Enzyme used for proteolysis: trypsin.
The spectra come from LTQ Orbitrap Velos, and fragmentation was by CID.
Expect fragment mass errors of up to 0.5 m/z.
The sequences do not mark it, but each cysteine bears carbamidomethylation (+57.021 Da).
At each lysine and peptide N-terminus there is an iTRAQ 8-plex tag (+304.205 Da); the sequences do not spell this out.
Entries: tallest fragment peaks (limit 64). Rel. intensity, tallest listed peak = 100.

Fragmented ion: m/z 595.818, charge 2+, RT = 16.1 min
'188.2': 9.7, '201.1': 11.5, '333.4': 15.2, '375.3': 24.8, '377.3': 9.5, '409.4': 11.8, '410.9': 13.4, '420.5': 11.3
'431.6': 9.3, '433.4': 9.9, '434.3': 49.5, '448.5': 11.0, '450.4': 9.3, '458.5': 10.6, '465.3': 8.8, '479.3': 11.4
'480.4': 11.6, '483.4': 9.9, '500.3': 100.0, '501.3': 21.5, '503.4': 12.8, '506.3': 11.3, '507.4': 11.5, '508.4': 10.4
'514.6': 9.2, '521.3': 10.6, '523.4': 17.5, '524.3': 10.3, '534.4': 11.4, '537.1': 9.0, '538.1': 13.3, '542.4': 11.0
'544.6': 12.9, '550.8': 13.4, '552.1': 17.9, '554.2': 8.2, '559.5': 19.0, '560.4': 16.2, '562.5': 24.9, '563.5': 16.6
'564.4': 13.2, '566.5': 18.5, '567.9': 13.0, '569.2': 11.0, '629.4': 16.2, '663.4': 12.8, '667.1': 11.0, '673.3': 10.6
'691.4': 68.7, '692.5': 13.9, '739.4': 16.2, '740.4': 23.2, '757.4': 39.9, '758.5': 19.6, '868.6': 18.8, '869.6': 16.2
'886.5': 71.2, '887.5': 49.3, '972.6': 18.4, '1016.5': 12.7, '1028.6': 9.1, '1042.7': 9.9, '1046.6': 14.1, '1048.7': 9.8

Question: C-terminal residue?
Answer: Arginine, i.e. R.

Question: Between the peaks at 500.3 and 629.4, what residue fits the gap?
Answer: Delta = 129.1; match: glutamate (E) (residue mass 129.0).

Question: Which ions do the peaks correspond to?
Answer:
500.3 → y4
629.4 → y5 +E
757.4 → y6 +Q
434.3 → b1 +E
562.5 → b2 +Q
691.4 → b3 +E
739.4 → y6-H2O
534.4 → a2
663.4 → a3
501.3 → y4 M+1
692.5 → b3 M+1
758.5 → y6 M+1

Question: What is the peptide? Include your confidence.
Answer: EQEPVER
Match confidence: high, 98%

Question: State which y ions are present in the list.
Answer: y4, y5 and y6.

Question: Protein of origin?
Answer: Death-inducer obliterator 1 (Dido1, A0A8I5ZXE0, Rattus norvegicus), residues 170 to 176 (not unique: other genes encoding it, 1).

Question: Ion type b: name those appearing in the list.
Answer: b1, b2 and b3.

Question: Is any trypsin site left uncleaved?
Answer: Count: 0.